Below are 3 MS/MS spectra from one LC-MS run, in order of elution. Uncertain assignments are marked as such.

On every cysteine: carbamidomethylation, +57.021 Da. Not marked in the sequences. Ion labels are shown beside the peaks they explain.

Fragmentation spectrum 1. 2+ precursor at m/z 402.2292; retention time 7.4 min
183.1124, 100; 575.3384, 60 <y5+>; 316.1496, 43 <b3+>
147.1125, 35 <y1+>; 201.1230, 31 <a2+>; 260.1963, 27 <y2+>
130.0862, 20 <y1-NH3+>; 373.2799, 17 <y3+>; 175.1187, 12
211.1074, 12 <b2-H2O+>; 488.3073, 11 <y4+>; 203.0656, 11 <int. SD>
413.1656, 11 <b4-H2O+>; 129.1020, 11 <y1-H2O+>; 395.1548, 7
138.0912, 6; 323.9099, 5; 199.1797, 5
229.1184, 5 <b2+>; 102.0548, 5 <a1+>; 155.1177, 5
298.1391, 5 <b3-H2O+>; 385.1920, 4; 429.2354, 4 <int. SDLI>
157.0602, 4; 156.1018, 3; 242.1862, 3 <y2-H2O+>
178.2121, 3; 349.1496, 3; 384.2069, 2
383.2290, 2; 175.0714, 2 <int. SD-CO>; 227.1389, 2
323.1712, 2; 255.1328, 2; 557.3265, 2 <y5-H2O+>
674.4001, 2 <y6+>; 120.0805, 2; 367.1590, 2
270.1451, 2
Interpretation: EVSDLIK
Confidence: low, 45%
Other possibilities: EVSDLLK, low, 45%
The sequence fits with Ile and with Leu.

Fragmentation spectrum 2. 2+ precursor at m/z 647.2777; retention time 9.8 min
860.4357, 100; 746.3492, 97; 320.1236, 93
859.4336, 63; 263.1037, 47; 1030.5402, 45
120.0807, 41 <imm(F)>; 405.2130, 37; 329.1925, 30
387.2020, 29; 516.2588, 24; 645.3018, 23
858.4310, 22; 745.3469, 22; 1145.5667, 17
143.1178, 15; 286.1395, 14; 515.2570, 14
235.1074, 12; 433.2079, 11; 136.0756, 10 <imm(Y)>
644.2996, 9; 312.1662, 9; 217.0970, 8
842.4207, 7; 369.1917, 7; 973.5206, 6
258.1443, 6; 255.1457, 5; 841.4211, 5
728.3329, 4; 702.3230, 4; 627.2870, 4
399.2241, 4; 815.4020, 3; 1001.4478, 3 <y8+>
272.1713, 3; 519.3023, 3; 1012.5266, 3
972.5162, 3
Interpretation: YEEGNEMFFK
Confidence: very low, 35%
Other possibilities: n/a

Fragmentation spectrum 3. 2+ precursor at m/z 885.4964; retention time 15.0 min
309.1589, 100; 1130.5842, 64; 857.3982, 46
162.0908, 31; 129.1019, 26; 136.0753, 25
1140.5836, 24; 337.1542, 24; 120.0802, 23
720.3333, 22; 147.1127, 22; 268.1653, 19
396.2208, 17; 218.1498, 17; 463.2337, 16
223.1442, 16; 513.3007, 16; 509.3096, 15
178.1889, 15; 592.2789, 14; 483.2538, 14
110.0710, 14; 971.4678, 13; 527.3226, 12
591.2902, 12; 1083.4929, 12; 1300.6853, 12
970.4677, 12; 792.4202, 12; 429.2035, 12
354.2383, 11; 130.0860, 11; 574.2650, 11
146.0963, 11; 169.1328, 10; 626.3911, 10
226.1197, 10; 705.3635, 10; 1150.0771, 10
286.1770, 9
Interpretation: unassigned

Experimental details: Sample conditions: material: cells. Peptides were produced with trypsin as the protease. Measurements were performed with Orbitrap Fusion Lumos as the instrument.